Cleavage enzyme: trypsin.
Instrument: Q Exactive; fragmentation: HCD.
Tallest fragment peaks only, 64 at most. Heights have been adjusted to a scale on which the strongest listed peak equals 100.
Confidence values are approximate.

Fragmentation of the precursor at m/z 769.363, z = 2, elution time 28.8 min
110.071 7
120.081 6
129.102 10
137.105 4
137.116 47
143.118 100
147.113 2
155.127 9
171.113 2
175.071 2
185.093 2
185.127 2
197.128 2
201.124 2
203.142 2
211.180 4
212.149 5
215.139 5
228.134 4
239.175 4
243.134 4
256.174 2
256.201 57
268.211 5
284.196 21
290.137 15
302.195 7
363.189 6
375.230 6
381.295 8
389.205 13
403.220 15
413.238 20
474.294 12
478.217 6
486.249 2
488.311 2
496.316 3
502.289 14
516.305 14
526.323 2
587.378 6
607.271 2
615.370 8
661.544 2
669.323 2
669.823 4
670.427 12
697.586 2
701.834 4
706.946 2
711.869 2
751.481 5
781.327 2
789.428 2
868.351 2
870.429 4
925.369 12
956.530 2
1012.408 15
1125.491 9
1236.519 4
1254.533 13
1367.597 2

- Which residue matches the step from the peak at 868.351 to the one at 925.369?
  The step is 57.018; glycine (G) has residue mass 57.021 and matches it.

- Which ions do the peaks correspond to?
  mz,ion
147.113,y1
363.189,y3
478.217,y4
781.327,y7
868.351,y8
925.369,y9
1012.408,y10
1125.491,y11
1254.533,y12
1367.597,y13
171.113,b1
284.196,b2
413.238,b3
526.323,b4
129.102,y1-H2O
1236.519,y12-H2O
143.118,a1
256.201,a2
175.071,int SS
201.124,int LS
215.139,int LE-CO
243.134,int LE

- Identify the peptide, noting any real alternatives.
  [Carbamidomethyl]-ILELSGSSSEDSEK
Confidence in the match: fairly confident

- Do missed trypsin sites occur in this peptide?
  No missed cleavages.

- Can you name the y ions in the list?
  y1, y3, y4, y7, y8, y9, y10, y11, y12 and y13.

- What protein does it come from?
  DNA-dependent protein kinase catalytic subunit (PRKDC, P78527), residues 3359 to 3372.

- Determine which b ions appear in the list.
  b1, b2, b3 and b4.